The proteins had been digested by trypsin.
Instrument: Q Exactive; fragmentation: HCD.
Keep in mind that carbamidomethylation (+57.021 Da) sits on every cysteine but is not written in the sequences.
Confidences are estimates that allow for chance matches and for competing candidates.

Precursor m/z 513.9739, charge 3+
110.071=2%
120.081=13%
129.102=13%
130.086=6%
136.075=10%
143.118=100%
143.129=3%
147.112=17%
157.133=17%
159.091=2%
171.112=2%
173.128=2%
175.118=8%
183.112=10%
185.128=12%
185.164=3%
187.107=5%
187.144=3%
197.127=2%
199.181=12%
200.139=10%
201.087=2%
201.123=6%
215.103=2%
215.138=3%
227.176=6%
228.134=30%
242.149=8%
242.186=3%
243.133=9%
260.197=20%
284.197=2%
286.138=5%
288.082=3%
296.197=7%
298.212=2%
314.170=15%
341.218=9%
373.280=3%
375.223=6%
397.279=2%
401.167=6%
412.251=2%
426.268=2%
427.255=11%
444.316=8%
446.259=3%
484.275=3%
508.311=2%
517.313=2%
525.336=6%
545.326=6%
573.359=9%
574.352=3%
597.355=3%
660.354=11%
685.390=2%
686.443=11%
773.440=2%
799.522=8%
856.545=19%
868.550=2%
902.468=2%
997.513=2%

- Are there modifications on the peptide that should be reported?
  Nope.

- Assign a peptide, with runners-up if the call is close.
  {"ALIQVLELDVADIK": 0.99}

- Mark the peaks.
  - y1-H2O, 129.10
- y1-NH3, 130.09
- y1, 147.11
- a2, 157.13
- b2, 185.13
- y2-H2O, 242.19
- y2, 260.20
- internal-DVA, 286.14
- b3, 298.21
- internal-IQV, 341.22
- y3, 375.22
- internal-DVAD, 401.17
- b4, 426.27
- y4, 446.26
- b5-NH3, 508.31
- b5, 525.34
- y5, 545.33
- y6, 660.35
- y7, 773.44
- y8, 902.47

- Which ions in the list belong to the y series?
  y1, y2, y3, y4, y5, y6, y7 and y8.

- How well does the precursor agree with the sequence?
  Compared with the calculated m/z (513.9713), the error amounts to +5.1 ppm.